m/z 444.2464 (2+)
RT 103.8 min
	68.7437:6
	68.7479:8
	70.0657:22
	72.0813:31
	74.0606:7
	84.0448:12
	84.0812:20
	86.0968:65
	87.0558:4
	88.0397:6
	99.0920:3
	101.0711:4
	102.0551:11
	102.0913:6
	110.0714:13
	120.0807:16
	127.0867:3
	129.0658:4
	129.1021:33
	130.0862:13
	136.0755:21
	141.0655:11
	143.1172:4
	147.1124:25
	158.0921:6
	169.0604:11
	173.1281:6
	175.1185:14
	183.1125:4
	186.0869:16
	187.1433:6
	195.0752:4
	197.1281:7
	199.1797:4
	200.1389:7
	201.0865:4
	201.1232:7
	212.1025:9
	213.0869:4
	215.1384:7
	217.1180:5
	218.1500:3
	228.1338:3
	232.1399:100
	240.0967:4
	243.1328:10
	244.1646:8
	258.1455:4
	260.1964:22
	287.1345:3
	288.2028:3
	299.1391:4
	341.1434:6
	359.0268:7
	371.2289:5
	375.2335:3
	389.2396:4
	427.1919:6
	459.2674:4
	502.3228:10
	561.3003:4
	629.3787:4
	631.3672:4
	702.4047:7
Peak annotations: 147.1124 = y1 +K | 260.1964 = y2 +L | 389.2396 = y3 +E | 502.3228 = y4 +L | 631.3672 = y5 +E | 702.4047 = y6 +A | 186.0869 = b2 +AN | 129.1021 = y1-18 | 130.0862 = y1-17 | 371.2289 = y3-18 | 169.0604 = b2-17 | 240.0967 = b3-17 | 158.0921 = a2 | 84.0448 = E-18 immonium | 84.0812 = K-17 immonium | 86.0968 = L/I immonium | 87.0558 = N immonium | 102.0551 = E immonium
Hits:
#1 ANAELELK | 99%
Modified residues: none
Monoisotopic mass: 886.4760 Da
Error: +2.5 ppm
Share of listed intensity explained: 39%
Bond coverage: 6 of 7
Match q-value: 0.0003
Order not shown by the fragments: A1-N2

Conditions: The sample was prepared from Danio rerio. Recorded for this sample: material: whole brain homogenate. Protein digestion was performed with trypsin. Acquisition instrument: Q Exactive.